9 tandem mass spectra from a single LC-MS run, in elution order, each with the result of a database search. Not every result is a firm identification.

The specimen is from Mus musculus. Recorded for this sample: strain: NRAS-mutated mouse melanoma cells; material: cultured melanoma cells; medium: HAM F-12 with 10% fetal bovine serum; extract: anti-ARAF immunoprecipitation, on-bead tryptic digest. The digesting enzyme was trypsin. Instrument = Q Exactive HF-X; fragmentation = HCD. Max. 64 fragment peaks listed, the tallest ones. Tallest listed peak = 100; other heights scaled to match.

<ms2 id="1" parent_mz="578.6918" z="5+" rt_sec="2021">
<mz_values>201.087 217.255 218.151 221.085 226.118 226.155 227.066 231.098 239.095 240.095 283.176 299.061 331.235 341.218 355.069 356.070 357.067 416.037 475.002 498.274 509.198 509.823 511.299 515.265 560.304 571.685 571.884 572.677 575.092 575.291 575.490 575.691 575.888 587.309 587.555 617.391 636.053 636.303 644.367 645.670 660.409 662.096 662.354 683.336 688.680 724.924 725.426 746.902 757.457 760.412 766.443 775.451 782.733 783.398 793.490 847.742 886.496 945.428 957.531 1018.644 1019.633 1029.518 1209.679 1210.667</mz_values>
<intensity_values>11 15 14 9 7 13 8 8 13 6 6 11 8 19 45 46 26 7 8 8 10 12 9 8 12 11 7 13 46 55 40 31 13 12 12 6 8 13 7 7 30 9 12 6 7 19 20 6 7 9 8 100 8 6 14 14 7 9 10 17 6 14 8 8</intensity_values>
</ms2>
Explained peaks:
- 218.151: y(2) +AK
- 331.235: y(3) +I
- 560.304: y(5) +ND
- 760.412: y(7) +TV
- 1029.518: y(10) +PGD
- 515.265: y(10)^2
- 746.902: y(14)^2
- 498.274: y(14)^3
- 645.670: y(19)^3
- 688.680: y(20)^3 +E
- 782.733: y(23)^3 +PGK
- 227.066: b(2)-H2O
- 575.092: precursor-H2O^5
- 575.291: precursor-NH3^5
- 283.176: int KPG
- 575.490: precursor-NH3^5+i
- 575.691: precursor-NH3^5+2i
- 575.888: precursor-NH3^5+3i
Leading candidate: EDGNKPGKEDGNGVHVVKPGDTVNDIAK
Confidence: probable

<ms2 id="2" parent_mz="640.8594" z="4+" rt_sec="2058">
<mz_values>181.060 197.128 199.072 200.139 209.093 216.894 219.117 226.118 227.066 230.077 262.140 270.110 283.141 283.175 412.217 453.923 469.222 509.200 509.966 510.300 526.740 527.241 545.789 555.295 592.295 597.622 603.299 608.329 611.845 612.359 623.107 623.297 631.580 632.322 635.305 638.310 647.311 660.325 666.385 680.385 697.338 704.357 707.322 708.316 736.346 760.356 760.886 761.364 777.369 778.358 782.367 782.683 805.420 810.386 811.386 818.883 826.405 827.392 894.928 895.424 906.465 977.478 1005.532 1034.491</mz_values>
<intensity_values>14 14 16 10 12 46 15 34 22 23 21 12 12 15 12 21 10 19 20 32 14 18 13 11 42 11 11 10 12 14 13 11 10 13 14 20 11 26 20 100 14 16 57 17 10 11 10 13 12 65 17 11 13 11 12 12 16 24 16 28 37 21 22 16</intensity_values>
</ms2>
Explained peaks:
- 805.420: y(7)
- 906.465: y(8) +T
- 1005.532: y(9) +V
- 611.845: b(11)^2
- 680.385: b(12)^2 +H
- 453.923: b(12)^3
Leading candidate: ARQITNTRPLAHPVVTTATFHTK
Confidence: possible

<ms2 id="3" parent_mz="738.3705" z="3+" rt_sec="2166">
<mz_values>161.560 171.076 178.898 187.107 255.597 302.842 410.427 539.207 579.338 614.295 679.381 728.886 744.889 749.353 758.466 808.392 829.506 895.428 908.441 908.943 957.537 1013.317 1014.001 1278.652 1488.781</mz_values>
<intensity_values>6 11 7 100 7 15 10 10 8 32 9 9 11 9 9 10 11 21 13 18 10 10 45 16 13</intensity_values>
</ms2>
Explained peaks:
- 187.107: y(2) +PA
- 614.295: b(5)
- 808.392: b(7) +PP
- 895.428: b(8) +S
- 1278.652: b(12)
- 1488.781: b(14) +PL
- 744.889: b(14)^2
- 908.441: b(17)^2 +PDD
- 1014.001: b(19)^2 +PN
- 539.207: int PDDPN
- 908.943: b(17)^2+i
Leading candidate: SQNRQPPSPASKPLPDDPNPA
Confidence: probable

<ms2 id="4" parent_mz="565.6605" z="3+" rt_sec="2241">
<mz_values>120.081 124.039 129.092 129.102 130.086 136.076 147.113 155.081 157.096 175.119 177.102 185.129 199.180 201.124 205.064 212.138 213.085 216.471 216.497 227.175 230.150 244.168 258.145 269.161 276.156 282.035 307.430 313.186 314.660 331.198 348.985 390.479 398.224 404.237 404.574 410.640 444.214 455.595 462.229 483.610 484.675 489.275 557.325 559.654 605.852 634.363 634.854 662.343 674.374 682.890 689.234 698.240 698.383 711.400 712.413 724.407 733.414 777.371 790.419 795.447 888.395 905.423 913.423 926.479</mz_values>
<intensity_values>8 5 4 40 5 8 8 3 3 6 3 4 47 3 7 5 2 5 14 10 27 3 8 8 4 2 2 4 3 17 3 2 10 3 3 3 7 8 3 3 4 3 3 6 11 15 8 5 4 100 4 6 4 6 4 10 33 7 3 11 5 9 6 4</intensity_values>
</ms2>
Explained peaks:
- 175.119: y(1) +R
- 557.325: y(11)^2
- 605.852: y(12)^2 +P
- 634.363: y(13)^2 +G
- 682.890: y(14)^2 +P
- 455.595: y(14)^3
- 733.414: y(15)^2 +T
- 489.275: y(15)^3
- 230.150: b(2) +TK
- 331.198: b(3) +T
- 674.374: y(14)-NH3^2
- 724.407: y(15)-H2O^2
- 212.138: b(2)-H2O
- 313.186: b(3)-H2O
- 157.096: b(3)-H2O^2
- 559.654: precursor-H2O^3
- 155.081: int PG
- 185.129: int AL
Leading candidate: TKTPGPGAQSALRALAR
Confidence: probable

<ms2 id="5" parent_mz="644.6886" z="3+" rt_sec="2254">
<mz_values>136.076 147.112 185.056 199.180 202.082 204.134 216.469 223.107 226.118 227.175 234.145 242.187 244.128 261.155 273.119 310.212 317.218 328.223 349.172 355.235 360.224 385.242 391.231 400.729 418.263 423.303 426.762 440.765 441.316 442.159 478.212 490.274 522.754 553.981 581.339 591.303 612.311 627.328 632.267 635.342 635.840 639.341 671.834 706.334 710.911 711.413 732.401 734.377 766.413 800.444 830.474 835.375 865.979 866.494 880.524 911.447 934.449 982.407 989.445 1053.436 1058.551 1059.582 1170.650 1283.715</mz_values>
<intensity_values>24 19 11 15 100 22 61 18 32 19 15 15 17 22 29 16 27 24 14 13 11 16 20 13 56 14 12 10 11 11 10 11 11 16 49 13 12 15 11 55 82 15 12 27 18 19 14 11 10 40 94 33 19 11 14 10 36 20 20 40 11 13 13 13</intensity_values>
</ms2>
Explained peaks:
- 147.112: y(1) +K
- 800.444: y(7)
- 400.729: y(7)^2
- 710.911: y(12)^2
- 830.474: y(15)^2 +PAA
- 553.981: y(15)^3
- 865.979: y(16)^2 +A
- 202.082: b(2) +SN
- 273.119: b(3) +A
- 441.316: y(4)-H2O
- 185.056: b(2)-NH3
- 632.267: b(7)-NH3
- 490.274: int PAAHL
- 711.413: y(12)^2+i
Leading candidate: SNAPAAHLEIKPDELAKK
Confidence: probable

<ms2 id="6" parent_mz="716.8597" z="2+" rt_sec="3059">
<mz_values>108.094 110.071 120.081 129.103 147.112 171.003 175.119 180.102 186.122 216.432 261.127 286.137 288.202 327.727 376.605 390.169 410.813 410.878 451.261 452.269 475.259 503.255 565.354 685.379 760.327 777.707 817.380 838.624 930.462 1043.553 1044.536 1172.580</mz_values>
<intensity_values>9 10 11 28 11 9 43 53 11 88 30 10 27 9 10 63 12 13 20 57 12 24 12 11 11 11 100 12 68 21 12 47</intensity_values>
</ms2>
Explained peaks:
- 175.119: y(1) +R
- 817.380: y(7)
- 930.462: y(8) +L
- 1043.553: y(9) +L
- 1172.580: y(10) +E
- 261.127: b(2) +IM[+15.9949]
- 390.169: b(3) +E
- 503.255: b(4) +L
- 475.259: a(4)
Leading candidate: IM[+15.9949]ELLGQNEVDR
Confidence: probable

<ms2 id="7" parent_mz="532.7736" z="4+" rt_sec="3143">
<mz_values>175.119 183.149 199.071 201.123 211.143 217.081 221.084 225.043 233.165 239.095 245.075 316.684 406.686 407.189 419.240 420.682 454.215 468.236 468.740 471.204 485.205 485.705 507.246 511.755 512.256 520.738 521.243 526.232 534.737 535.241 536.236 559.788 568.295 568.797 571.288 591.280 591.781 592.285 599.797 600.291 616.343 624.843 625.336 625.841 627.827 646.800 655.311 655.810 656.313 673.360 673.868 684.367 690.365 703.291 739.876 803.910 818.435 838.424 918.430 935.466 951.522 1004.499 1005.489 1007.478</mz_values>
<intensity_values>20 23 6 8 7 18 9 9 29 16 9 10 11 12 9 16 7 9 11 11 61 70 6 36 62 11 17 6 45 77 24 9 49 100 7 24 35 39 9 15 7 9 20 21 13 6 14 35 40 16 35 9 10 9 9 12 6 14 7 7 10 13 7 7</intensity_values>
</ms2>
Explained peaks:
- 690.365: y(5)
- 818.435: y(6) +Q
- 1004.499: y(7) +W
- 571.288: y(8)^2 +H
- 627.827: y(9)^2 +L
- 684.367: y(10)^2 +I
- 739.876: y(11)-NH3^2
- 803.910: y(12)-NH3^2
- 233.165: a(2)
Leading candidate: FIDEQQILHWQHYSRK
Confidence: probable

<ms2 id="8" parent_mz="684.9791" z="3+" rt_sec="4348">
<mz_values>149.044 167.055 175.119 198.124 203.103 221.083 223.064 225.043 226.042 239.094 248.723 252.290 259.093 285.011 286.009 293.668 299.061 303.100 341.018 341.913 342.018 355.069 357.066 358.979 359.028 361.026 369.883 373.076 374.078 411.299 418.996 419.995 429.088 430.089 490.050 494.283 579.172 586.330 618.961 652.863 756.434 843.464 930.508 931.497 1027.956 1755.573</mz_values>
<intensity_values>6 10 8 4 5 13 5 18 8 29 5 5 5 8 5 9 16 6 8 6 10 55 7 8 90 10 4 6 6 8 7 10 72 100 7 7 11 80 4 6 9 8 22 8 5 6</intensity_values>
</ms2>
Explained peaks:
- 175.119: y(1) +R
- 586.330: y(6)
- 293.668: y(6)^2
- 756.434: y(8) +AV
- 843.464: y(9) +S
- 930.508: y(10) +S
- 303.100: b(2) +[+42.0106]-ME
- 579.172: b(4) +EM[+15.9949]
Leading candidate: [+42.0106]-MEEM[+15.9949]SGDSVVSSAVPAAATR
Confidence: probable

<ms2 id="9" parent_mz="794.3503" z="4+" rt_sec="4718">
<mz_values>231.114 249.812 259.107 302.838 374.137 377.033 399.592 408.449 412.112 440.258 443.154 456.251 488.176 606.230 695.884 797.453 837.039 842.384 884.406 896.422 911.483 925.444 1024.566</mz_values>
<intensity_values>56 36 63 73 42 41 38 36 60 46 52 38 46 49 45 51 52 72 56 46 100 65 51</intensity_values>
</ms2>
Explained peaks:
- 440.258: y(4)
- 911.483: y(8)
- 456.251: y(8)^2
- 1024.566: y(9) +L
- 896.422: y(23)^3
- 259.107: b(2) +[-17.0265]-QF
- 374.137: b(3) +D
- 488.176: b(4) +N
- 231.114: a(2)
Leading candidate: [-17.0265]-QFDNYGEEFTM[+15.9949]HDTIGCYLDIDKGHVK
Confidence: possible